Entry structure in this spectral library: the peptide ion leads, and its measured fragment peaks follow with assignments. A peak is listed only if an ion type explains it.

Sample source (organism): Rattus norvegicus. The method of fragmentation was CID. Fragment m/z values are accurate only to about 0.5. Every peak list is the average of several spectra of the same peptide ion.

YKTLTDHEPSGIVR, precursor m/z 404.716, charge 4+
175.1,3 = y1;274.2,73 = y2;391.7,26 = b10^3;
439.1,11 = y8-18^2 or y8-17^2;444.3,18 = y4;445.4,5 = y4 iso1;
494.9,6 = b8^2;505.5,4 = y9^2;543.5,4 = b9^2;
555.9,4 = y10^2;587.0,18 = b10^2;606.5,43 = b11-18^2;
615.5,100 = b11^2;672.0,6 = b12^2
Confidence: 99%